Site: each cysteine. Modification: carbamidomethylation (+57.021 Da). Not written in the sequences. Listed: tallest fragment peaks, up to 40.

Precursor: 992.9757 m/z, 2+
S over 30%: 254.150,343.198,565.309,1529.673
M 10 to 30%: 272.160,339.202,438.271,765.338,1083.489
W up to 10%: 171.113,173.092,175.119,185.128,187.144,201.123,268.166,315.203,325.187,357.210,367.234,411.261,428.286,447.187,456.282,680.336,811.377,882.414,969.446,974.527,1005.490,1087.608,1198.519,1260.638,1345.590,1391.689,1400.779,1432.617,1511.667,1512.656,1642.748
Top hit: ATVALPSFDNSAMDGYAVR [99%]
Modifications: none
Precursor error: +0.4 ppm
Backbone bonds with an ion: 14 of 18
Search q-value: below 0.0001
Order not shown by the fragments: A1-T2, G15-V18
Assignments: y1 +R (175.12), y5 (565.31), y6 +D (680.34), y7 +M (811.38), y8 +A (882.41), y9 +S (969.45), y10 +N (1083.49), y11 +D (1198.52), y12 +F (1345.59), y13 +S (1432.62), y14 +P (1529.67), y14²⁺ (765.34), y15 +L (1642.75), b2 +AT (173.09), b3 +V (272.16), b4 +A (343.20), b5 +L (456.28), y14-H2O (1511.67), y14-NH3 (1512.66), b3-H2O (254.15), b4-H2O (325.19), b5-H2O (438.27), a4 (315.20), a5 (428.29), internal-VA (171.11), internal-AL (185.13), internal-TV (201.12), internal-PSFD (447.19)

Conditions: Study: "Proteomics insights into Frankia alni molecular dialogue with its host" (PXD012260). The biological source of the sample is Frankia alni ACN14a. Conditions of this sample: strain: ACN14a. For digestion, trypsin was used. Tandem mass spectra were obtained on Q Exactive.